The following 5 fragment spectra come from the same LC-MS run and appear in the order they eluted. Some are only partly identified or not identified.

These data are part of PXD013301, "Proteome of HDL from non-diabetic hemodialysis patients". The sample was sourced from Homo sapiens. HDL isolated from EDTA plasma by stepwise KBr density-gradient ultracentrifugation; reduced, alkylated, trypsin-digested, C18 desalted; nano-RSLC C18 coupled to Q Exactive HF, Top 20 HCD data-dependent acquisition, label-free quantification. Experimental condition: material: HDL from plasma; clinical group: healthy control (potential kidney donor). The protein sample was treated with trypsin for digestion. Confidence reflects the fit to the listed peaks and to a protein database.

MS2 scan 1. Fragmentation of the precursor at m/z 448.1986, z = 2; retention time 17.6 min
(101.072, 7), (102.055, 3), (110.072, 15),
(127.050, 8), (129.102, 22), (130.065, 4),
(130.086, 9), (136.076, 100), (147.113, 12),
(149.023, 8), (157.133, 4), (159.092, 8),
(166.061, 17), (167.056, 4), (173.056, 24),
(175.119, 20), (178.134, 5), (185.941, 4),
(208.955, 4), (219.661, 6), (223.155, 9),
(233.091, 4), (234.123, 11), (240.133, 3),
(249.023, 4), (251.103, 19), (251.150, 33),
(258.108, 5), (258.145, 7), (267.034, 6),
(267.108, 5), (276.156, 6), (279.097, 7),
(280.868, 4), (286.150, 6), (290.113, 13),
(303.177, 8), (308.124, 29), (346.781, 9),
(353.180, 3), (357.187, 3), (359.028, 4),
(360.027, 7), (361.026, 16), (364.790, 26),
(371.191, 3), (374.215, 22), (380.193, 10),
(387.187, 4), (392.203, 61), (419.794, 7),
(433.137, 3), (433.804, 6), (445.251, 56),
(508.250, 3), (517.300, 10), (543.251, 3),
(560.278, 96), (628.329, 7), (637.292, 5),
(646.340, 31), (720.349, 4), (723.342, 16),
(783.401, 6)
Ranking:
1) GN[+0.9840]YDAAQR [almost certain, 98%]
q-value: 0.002
Fragment assignments: 175.119 = y1 +R, 303.177 = y2 +Q, 374.215 = y3 +A, 445.251 = y4 +A, 560.278 = y5 +D, 723.342 = y6 +Y, 173.056 = b2 +GN[+0.9840], 286.150 = y2-NH3, 357.187 = y3-NH3, 543.251 = y5-NH3, 433.137 = b4-H2O, 308.124 = a3, 251.103 = internal N[+0.9840]Y-CO, 258.108 = internal DAA, 279.097 = internal N[+0.9840]Y, 101.072 = imm. Q, 136.076 = imm. Y

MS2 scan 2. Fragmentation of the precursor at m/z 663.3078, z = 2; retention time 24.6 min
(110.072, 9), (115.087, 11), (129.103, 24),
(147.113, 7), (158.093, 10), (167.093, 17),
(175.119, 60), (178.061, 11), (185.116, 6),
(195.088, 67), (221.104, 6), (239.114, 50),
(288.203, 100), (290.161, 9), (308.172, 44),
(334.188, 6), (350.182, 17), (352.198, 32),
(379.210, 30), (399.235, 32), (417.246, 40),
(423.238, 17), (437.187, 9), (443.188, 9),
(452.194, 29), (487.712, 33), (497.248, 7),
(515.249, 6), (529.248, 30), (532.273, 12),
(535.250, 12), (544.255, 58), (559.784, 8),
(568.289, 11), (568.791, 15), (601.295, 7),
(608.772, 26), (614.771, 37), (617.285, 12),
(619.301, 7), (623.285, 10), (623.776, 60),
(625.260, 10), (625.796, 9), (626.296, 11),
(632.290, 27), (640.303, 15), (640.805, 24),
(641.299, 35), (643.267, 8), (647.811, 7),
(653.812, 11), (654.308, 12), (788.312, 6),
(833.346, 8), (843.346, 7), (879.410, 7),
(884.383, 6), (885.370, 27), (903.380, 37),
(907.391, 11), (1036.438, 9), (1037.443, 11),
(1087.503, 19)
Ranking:
1) THLAPYSDELR with an aluminium ion in place of three protons (+23.958 Da); the site is not settled [highly likely, 90%]
Fragment assignments: 175.119 = y1 +R, 288.203 = y2 +L, 417.246 = y3 +E, 643.267 = y5 +SD[+23.9581], 903.380 = y7 +PY, 452.194 = y7(2+), 487.712 = y8(2+) +A, 1087.503 = y9 +L, 544.255 = y9(2+), 239.114 = b2 +TH, 352.198 = b3 +L, 423.238 = b4 +A, 158.093 = y1-NH3, 399.235 = y3-H2O, 788.312 = y6-H2O, 885.370 = y7-H2O, 443.188 = y7-H2O(2+), 535.250 = y9-H2O(2+), 221.104 = b2-H2O, 334.188 = b3-H2O, 654.308 = precursor-H2O(2+), 110.072 = imm. H

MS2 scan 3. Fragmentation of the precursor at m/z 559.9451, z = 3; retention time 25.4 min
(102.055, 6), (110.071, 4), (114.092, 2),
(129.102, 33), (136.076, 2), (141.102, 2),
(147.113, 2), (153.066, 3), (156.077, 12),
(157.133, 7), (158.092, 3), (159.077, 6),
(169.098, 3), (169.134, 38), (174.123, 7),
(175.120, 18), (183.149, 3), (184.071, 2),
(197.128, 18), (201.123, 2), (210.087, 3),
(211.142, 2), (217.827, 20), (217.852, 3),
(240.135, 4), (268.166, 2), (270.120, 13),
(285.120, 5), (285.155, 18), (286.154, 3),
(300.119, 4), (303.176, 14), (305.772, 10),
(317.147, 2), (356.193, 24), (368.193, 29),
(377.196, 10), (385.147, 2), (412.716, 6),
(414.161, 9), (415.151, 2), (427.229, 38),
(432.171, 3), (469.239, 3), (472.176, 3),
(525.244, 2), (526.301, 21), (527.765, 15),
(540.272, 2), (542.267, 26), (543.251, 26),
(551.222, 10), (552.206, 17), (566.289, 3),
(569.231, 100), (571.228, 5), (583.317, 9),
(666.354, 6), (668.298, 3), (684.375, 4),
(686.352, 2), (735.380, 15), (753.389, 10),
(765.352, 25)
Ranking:
1) [+57.0215]-VQAAVGTSAAPVPSDNH [more likely than not, 75%]
Fragment assignments: 156.077 = y1 +H, 270.120 = y2 +N, 385.147 = y3 +D, 472.176 = y4 +S, 569.231 = y5 +P, 285.120 = y5(2+), 668.298 = y6 +V, 765.352 = y7 +P, 285.155 = b2 +[+57.0215]-VQ, 356.193 = b3 +A, 427.229 = b4 +A, 526.301 = b5 +V, 583.317 = b6 +G, 684.375 = b7 +T, 184.071 = y3-H2O(2+), 551.222 = y5-H2O, 552.206 = y5-NH3, 566.289 = b6-NH3, 666.354 = b7-H2O, 753.389 = b8-H2O, 129.102 = a1, 141.102 = internal AP-CO, 159.077 = internal GT, 169.098 = internal AP, 169.134 = internal PV-CO, 197.128 = internal PV, 240.135 = internal AAP, 268.166 = internal APV, 300.119 = internal PSD, 317.147 = internal GTSA, 414.161 = internal PSDN, 110.071 = imm. H

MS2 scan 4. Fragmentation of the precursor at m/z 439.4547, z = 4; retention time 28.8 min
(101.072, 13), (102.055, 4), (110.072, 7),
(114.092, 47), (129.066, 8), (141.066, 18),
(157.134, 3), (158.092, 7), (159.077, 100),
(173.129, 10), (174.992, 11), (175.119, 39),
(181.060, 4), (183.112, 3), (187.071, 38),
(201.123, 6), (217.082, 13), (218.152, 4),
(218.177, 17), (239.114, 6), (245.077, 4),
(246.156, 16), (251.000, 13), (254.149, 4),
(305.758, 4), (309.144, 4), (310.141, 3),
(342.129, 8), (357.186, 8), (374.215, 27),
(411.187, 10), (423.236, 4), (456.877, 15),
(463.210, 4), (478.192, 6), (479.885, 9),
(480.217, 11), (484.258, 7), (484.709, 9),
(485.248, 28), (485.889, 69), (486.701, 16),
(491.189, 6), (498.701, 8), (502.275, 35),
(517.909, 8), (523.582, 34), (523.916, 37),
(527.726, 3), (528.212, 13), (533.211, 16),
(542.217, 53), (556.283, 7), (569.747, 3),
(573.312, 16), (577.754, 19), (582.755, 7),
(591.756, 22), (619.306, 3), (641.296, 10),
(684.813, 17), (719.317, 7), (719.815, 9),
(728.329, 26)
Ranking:
1) DALSSVQESQVAQQAR + a calcium ion in place of two protons (+37.947 Da) (site open) [highly likely, 90%]
Fragment assignments: 175.119 = y1 +R, 246.156 = y2 +A, 374.215 = y3 +Q, 502.275 = y4 +Q, 573.312 = y5 +A, 641.296 = y11(2+), 684.813 = y12(2+) +S, 728.329 = y13(2+) +S, 187.071 = b2 +DA, 158.092 = y1-NH3, 357.186 = y3-NH3, 485.248 = y4-NH3, 556.283 = y5-NH3, 582.755 = y10-H2O(2+), 719.317 = y13-H2O(2+), 719.815 = y13-NH3(2+), 159.077 = a2, 173.129 = internal LS-CO, 183.112 = internal LS-H2O, 201.123 = internal LS, 101.072 = imm. Q

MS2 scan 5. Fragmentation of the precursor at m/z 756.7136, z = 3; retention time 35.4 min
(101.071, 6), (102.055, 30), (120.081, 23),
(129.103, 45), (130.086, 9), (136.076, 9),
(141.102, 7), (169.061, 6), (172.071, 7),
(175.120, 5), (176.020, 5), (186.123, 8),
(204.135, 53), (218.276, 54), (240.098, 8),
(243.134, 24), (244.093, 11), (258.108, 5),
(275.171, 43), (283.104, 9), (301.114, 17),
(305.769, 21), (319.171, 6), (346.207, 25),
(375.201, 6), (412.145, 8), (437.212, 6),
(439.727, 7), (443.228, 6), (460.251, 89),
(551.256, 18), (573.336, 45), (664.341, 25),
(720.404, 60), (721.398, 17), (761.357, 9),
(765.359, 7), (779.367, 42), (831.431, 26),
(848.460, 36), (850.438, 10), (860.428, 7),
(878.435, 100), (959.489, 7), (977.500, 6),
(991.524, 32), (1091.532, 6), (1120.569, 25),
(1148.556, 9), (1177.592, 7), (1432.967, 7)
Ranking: unknown